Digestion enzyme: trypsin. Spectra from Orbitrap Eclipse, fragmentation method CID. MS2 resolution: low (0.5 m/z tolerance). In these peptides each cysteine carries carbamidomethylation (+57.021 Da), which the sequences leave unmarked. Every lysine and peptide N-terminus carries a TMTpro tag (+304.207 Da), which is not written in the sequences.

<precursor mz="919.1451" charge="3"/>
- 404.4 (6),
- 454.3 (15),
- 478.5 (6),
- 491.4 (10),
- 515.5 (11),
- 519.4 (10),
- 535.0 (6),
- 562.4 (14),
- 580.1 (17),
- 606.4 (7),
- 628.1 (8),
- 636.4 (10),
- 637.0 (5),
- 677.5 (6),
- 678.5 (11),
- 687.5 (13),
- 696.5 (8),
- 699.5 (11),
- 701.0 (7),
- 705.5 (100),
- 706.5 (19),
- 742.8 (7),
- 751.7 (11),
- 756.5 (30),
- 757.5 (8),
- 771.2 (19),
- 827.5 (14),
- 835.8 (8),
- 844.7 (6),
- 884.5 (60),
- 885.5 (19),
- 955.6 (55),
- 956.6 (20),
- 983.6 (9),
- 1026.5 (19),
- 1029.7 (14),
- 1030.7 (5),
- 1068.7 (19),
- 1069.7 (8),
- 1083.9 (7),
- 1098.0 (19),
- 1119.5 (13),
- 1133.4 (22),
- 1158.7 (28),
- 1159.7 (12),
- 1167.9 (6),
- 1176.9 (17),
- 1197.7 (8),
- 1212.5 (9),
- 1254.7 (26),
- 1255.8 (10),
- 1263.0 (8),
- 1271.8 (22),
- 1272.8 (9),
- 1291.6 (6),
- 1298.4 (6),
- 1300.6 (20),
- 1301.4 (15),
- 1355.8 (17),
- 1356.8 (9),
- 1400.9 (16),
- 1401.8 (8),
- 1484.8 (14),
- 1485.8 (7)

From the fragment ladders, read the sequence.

For precursor m/z 919.1451 and charge 3+: neutral mass 2754.413 Da.

y series, read from the C-terminus, starting from water plus a proton (19.018):
y ion 491.4: +472.4 = a gap, left open
y ion 562.4: +71.0 = A
y ion 699.5: +137.1 = H
y ion 756.5: +57.0 = G
y ion 827.5: +71.0 = A
y ion 884.5: +57.0 = G
y ion 955.6: +71.1 = A
y ion 1068.7: +113.1 = L/I
y ion 1197.7: +129.0 = E
y ion 1254.7: +57.0 = G
y ion 1355.8: +101.1 = T
y ion 1484.8: +129.0 = E
The last y ion falls 1270.6 short of MH+, which corresponds to a gap, left open

b ladder as read from the N-terminus, with a proton (1.007) as the base:
b2 519.4: +518.4 = maybe D + V, or L/I + T, after taking off the terminal +304.21; order not shown
b3 606.4: +87.0 = S
b4 705.5: +99.1 = V
b ion 1029.7: +324.2 = a gap, left open
b ion 1158.7: +129.0 = E
b ion 1271.8: +113.1 = L/I
b ion 1400.9: +129.1 = E

So far the sequence reads [518.4 Da]SV[324.2 Da]ELETGELAGAGHA[472.4 Da], with masses in place of the unread parts. L is written for L/I.

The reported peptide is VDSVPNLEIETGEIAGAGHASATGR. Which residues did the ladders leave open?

Gap 518.4 -> [+304.2071]-VD (518.303)
Gap 324.2 -> PNL (324.180)
Gap 472.4 -> SATGR (472.239)
Its calculated mass is 2754.411 Da, and the precursor gives 2754.413.

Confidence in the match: very strong
Annotated peaks:
  478.5 y11++
  491.4 y5
  515.5 b7++
  519.4 b2
  535.0 y12++
  562.4 y6
  580.1 b8++
  606.4 b3
  628.1 y14++
  677.5 a4
  678.5 y15++
  687.5 b4-H2O
  699.5 y7
  701.0 b10++
  705.5 b4
  706.5 b4 M+1
  742.8 y16++
  756.5 y8
  757.5 y8 M+1
  771.2 b12-H2O++
  827.5 y9
  835.8 b13-H2O++
  844.7 b13++
  884.5 y10
  885.5 y10 M+1
  955.6 y11
  956.6 y11 M+1
  1026.5 y21++
  1029.7 b7
  1030.7 b7 M+1
  1068.7 y12
  1069.7 y12 M+1
  1098.0 b19++
  1119.5 y23++
  1133.4 b20++
  1158.7 b8
  1159.7 b8 M+1
  1176.9 b21++ or y24++
  1197.7 y13
  1212.5 b22++
  1254.7 y14
  1255.8 y14 M+1
  1263.0 b23++
  1271.8 b9
  1272.8 b9 M+1
  1291.6 b24++
  1355.8 y15
  1356.8 y15 M+1
  1400.9 b10
  1401.8 b10 M+1
  1484.8 y16
  1485.8 y16 M+1